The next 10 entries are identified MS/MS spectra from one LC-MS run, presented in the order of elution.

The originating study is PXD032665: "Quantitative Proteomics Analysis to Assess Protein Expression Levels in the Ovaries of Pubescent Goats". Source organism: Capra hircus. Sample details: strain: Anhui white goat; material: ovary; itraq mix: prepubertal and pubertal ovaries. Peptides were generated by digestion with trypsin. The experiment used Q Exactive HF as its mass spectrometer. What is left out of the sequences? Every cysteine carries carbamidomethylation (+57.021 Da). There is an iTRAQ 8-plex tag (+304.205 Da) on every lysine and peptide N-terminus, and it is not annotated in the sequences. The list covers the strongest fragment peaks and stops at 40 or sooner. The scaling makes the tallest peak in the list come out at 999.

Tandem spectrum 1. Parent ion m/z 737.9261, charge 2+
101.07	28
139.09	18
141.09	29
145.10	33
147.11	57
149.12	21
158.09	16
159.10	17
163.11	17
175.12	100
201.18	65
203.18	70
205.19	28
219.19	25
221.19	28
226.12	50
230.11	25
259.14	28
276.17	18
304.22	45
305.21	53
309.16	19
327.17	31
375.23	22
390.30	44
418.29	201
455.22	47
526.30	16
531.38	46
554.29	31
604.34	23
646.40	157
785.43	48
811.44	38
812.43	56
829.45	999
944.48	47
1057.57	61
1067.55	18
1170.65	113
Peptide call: LIDPQTQVTR 99%
Calculated mass: 1473.8458 Da
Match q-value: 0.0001
Interpreted peaks:
* 101.07 = imm(Q)
* 158.09 = y1-NH3+
* 175.12 = y1+
* 226.12 = int(PQ)
* 230.11 = int(QT)
* 259.14 = y2-NH3+
* 276.17 = y2+
* 309.16 = int(PQT-H2O)
* 327.17 = int(PQT)
* 375.23 = y3+
* 390.30 = a1+
* 418.29 = b1+
* 455.22 = int(PQTQ)
* 531.38 = b2+
* 554.29 = int(PQTQV)
* 604.34 = y5+
* 646.40 = b3+
* 811.44 = y7-H2O+
* 812.43 = y7-NH3+
* 829.45 = y7+
* 944.48 = y8+
* 1057.57 = y9+

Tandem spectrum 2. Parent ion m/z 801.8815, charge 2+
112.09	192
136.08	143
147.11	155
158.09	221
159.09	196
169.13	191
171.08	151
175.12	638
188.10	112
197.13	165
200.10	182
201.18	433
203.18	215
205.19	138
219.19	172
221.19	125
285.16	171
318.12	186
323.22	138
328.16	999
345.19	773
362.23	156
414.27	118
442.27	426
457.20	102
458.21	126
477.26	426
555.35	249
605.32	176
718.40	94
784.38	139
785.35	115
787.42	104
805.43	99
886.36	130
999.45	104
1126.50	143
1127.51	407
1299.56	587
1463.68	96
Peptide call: GDQLSWNYCR 99%
Calculated mass: 1601.7563 Da
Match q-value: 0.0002
Interpreted peaks:
* 112.09 = imm(R-NH3)
* 136.08 = imm(Y)
* 158.09 = y1-NH3+
* 159.09 = imm(W)
* 175.12 = y1+
* 318.12 = y2-NH3+
* 362.23 = b1+
* 477.26 = b2+
* 605.32 = b3+
* 718.40 = b4+
* 787.42 = b5-H2O+
* 805.43 = b5+
* 1126.50 = y8+

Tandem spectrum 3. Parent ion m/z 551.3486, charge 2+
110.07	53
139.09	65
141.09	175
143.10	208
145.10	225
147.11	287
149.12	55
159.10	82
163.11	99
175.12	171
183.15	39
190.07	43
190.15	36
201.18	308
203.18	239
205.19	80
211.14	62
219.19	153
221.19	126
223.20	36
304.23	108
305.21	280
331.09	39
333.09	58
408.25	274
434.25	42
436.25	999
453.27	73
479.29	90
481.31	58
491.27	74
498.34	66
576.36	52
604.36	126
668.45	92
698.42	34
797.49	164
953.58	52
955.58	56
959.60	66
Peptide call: EGLPLIR 85%
Calculated mass: 1100.6860 Da
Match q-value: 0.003
Interpreted peaks:
* 175.12 = y1+
* 434.25 = b1+
* 481.31 = y4-NH3+
* 491.27 = b2+
* 498.34 = y4+
* 576.36 = a3+
* 604.36 = b3+
* 668.45 = y6+

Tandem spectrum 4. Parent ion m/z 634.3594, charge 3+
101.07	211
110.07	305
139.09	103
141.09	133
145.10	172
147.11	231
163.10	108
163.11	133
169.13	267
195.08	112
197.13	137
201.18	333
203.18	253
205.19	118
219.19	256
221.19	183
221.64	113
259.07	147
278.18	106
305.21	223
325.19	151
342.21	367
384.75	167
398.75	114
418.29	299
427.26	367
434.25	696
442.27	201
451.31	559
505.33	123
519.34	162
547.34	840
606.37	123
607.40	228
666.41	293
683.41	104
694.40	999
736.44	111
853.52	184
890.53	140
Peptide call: ELFPVQM(+15.99)EGVK 99%
Calculated mass: 1900.0589 Da
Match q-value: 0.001
Interpreted peaks:
* 101.07 = imm(Q)
* 169.13 = int(PV-CO)
* 197.13 = int(PV)
* 305.21 = cleaved tag
* 325.19 = int(PVQ)
* 434.25 = b1+
* 451.31 = y1+
* 519.34 = a2+
* 547.34 = b2+
* 607.40 = y3+
* 666.41 = a3+
* 694.40 = b3+
* 736.44 = y4+
* 890.53 = b5+

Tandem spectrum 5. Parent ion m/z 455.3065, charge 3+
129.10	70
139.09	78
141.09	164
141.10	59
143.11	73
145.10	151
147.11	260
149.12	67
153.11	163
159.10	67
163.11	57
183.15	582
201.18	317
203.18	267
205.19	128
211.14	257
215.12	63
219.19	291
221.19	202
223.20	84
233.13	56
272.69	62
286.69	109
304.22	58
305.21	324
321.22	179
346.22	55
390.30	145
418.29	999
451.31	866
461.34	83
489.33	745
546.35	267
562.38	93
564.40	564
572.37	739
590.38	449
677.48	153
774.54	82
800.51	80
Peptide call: LATPLLK 99%
Calculated mass: 1362.9060 Da
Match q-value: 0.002
Interpreted peaks:
* 183.15 = int(PL-CO)
* 211.14 = int(PL)
* 305.21 = cleaved tag
* 390.30 = a1+
* 418.29 = b1+
* 451.31 = y1+
* 461.34 = a2+
* 489.33 = b2+
* 562.38 = a3+
* 564.40 = y2+
* 572.37 = b3-H2O+
* 590.38 = b3+
* 677.48 = y3+
* 774.54 = y4+
* 800.51 = b5+

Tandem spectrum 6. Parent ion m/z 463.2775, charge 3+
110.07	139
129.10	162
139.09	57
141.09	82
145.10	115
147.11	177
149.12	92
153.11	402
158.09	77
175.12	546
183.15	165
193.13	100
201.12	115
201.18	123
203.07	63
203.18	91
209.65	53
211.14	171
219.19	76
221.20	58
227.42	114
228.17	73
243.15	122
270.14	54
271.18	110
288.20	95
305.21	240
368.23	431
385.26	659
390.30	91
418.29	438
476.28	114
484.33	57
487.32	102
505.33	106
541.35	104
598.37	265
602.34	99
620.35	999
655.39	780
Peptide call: ISDLGGGVPLR 99%
Calculated mass: 1386.8138 Da
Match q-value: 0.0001
Interpreted peaks:
* 158.09 = y1-NH3+
* 175.12 = y1+
* 183.15 = int(PL-CO)
* 193.13 = y3++
* 203.07 = int(SD)
* 211.14 = int(PL)
* 271.18 = y5++
* 288.20 = y2+
* 368.23 = y3-NH3+
* 385.26 = y3+
* 390.30 = a1+
* 418.29 = b1+
* 484.33 = y4+
* 487.32 = b2-H2O+
* 505.33 = b2+
* 541.35 = y5+
* 598.37 = y6+
* 602.34 = b3-H2O+
* 620.35 = b3+
* 655.39 = y7+

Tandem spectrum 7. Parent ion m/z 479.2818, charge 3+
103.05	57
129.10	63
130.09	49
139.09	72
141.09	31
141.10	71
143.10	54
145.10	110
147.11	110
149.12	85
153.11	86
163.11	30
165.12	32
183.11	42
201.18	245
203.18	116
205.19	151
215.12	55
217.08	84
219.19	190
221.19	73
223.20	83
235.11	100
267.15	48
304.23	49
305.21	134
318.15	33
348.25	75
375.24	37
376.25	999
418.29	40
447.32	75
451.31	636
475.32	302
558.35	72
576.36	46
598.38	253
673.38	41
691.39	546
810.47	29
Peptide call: AVTDFFK 99%
Calculated mass: 1434.8332 Da
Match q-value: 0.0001
Interpreted peaks:
* 217.08 = int(TD)
* 305.21 = cleaved tag
* 348.25 = a1+
* 376.25 = b1+
* 447.32 = a2+
* 451.31 = y1+
* 475.32 = b2+
* 558.35 = b3-H2O+
* 576.36 = b3+
* 598.38 = y2+
* 673.38 = b4-H2O+
* 691.39 = b4+

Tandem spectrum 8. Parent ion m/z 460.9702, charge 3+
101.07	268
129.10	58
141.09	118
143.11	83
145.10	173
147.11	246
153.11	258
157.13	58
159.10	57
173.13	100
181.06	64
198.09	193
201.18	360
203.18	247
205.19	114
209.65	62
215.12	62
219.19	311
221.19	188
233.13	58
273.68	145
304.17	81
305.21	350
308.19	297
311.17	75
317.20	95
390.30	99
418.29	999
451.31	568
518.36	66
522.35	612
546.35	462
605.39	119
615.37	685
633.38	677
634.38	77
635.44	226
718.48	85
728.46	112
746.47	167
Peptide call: LQSLLAK 99%
Calculated mass: 1379.8962 Da
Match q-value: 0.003
Interpreted peaks:
* 101.07 = imm(Q)
* 305.21 = cleaved tag
* 390.30 = a1+
* 418.29 = b1+
* 451.31 = y1+
* 518.36 = a2+
* 522.35 = y2+
* 546.35 = b2+
* 605.39 = a3+
* 615.37 = b3-H2O+
* 633.38 = b3+
* 635.44 = y3+
* 718.48 = a4+
* 728.46 = b4-H2O+
* 746.47 = b4+

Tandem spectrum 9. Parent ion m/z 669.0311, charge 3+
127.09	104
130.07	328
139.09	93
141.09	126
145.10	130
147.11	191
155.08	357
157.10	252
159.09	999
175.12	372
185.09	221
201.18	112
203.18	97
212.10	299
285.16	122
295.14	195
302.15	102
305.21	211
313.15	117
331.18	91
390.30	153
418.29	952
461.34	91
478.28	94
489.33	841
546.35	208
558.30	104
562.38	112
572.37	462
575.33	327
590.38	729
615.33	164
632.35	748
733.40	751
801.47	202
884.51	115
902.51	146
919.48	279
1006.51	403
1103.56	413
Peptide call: LATPGGTPSWTGPGFVR 99%
Calculated mass: 2004.0736 Da
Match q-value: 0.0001
Interpreted peaks:
* 127.09 = int(PG-CO)
* 155.08 = int(PG)
* 157.10 = int(PS-CO)
* 159.09 = imm(W)
* 175.12 = y1+
* 185.09 = int(PS)
* 212.10 = int(PGG)
* 302.15 = int(PGF)
* 313.15 = int(TPGG)
* 418.29 = b1+
* 461.34 = a2+
* 478.28 = y4+
* 489.33 = b2+
* 558.30 = y5-NH3+
* 562.38 = a3+
* 572.37 = b3-H2O+
* 575.33 = y5+
* 590.38 = b3+
* 615.33 = y6-NH3+
* 632.35 = y6+
* 733.40 = y7+
* 801.47 = b6+
* 884.51 = b7-H2O+
* 919.48 = y8+
* 1006.51 = y9+
* 1103.56 = y10+

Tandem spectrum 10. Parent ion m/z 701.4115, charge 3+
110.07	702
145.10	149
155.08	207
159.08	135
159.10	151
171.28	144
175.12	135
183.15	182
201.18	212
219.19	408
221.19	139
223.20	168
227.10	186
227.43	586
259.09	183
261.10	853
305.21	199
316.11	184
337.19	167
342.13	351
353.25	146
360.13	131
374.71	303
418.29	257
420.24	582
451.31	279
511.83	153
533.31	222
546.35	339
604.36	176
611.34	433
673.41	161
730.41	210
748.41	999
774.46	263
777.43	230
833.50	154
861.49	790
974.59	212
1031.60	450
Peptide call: DIASGLIGPLIHCK 99%
Calculated mass: 2101.2179 Da
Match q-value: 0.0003
Interpreted peaks:
* 110.07 = imm(H)
* 155.08 = int(GP)
* 159.08 = int(AS)
* 305.21 = cleaved tag
* 374.71 = y3++
* 420.24 = b1+
* 451.31 = y1+
* 533.31 = b2+
* 604.36 = b3+
* 611.34 = y2+
* 730.41 = b5-H2O+
* 748.41 = b5+
* 833.50 = a6+
* 861.49 = b6+
* 1031.60 = b8+